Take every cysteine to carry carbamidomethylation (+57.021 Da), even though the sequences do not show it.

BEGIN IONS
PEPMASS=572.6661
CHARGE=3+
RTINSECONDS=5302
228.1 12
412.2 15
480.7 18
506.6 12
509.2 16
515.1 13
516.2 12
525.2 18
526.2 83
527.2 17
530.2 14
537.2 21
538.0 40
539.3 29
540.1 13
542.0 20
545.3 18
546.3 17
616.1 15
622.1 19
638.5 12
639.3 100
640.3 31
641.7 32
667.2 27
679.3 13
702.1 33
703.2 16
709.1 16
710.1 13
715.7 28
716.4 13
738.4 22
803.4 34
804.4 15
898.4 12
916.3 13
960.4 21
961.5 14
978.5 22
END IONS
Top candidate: EGIVK(+8)QDSLVINLNR(+10) (90%)
Mods: a heavy SILAC label on K5 and a heavy SILAC label on R15; Mass error: +4.0 ppm; Share of listed intensity explained: 37%; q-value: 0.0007; Protein's organism: Homo sapiens; Neutral mass: 1714.976 Da; Stretches of unproven order: E1-I3, V4-L9, L13-R15
Peak annotations: 412.2 (y3), 526.2 (y4), 639.3 (y5), 738.4 (y6), 709.1 (y12++), 978.5 (b9), 539.3 (b10++), 509.2 (y4-NH3), 640.3 (y5 isotope)

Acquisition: Sample origin: Homo sapiens. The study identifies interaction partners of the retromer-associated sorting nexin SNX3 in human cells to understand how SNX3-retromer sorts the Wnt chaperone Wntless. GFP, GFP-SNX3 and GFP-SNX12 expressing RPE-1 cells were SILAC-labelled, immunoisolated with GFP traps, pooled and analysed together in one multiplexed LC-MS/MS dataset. Sample details: strain: RPE-1; material: cell lysate; extract: GFP nanotrap immunoprecipitation; silac channels: GFP (light), GFP-SNX3 (medium), GFP-SNX12 (heavy). Digestion enzyme: trypsin. The peptide ions were fragmented by CID; the mass spectrometer was LTQ Orbitrap Velos. Fragments were measured at unit resolution, so match them within 0.5 m/z.